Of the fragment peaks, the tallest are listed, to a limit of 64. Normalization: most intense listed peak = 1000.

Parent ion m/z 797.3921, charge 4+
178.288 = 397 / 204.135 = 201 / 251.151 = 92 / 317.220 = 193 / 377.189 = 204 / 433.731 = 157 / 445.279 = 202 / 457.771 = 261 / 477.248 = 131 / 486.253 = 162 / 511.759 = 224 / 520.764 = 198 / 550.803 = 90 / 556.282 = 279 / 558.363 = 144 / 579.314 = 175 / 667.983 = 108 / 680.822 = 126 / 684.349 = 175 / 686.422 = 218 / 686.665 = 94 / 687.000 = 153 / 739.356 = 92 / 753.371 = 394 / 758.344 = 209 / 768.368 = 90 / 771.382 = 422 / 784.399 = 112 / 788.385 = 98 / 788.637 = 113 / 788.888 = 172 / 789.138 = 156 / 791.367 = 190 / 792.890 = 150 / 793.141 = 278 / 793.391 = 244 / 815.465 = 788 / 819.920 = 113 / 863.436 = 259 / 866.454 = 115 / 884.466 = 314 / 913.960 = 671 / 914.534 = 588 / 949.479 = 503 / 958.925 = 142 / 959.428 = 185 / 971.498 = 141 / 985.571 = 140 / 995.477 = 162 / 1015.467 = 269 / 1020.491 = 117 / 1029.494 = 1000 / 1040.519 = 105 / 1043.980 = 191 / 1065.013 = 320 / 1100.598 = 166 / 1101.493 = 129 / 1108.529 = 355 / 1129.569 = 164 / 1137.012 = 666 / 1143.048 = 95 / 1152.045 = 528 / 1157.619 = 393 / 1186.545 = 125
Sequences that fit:
  IHGVNYSISSAC[Carbamidomethyl]ATSAHC[Carbamidomethyl]IGN[Deamidated]AVEQIQLGK (confidence 0.99)
Modifications: carbamidomethylation on C12, carbamidomethylation on C18 and deamidation on N21
Chemical formula: C134H216N40O46S2
Calculated mass: 3185.5234 Da
Precursor mass error: +5.0 ppm
Bonds covered: 23 of 29
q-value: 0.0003
Neutral mass: 3185.539 Da
Residues whose order the peaks leave open: I1-H2, G3-Y6, H17-C18, G29-K30
Peak assignments:
204.135,y2
251.151,b2
317.220,y3
377.189,b7-H2O(2+)
433.731,b8-H2O(2+)
445.279,y4
457.771,y8(2+)
477.248,b9-H2O(2+)
486.253,b9(2+)
520.764,b10-H2O(2+)
550.803,y10(2+)
556.282,b11-H2O(2+)
558.363,y5
579.314,y11(2+)
680.822,b13(2+)
684.349,b6
686.422,y6
686.665,y19(3+)
687.000,y19(3+) iso1
739.356,y21(3+)
753.371,b7-H2O
758.344,b22(3+)
768.368,y22(3+)
771.382,b7
784.399,y14(2+)
791.367,b23(3+)
792.890,parent-H2O(4+)
793.141,parent-NH3(4+)
793.391,parent-NH3(4+) iso1
815.465,y7
819.920,y15(2+)
863.436,y16(2+)
866.454,b8-H2O
884.466,b8
913.960,y17(2+)
914.534,y8
949.479,y18(2+)
958.925,b18(2+)
959.428,b18(2+) iso1
971.498,b9
985.571,y9
1015.467,b19(2+)
1020.491,y19-H2O(2+)
1029.494,y19(2+)
1040.519,b10-H2O
1043.980,b20(2+)
1065.013,y20(2+)
1100.598,y10
1101.493,b21(2+)
1108.529,y21(2+)
1129.569,b11
1137.012,b22(2+)
1143.048,y22-H2O(2+)
1152.045,y22(2+)
1157.619,y11
1186.545,b23(2+)

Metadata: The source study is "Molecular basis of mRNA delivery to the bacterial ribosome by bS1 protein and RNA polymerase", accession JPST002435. Sample species: Escherichia coli. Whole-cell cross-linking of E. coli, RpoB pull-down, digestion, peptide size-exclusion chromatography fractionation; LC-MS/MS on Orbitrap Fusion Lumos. Recorded for this sample: fraction: peptide SEC fraction 7. Peptides were generated by digestion with trypsin. The instrument in this experiment was Orbitrap Fusion Lumos; ions were fragmented by HCD.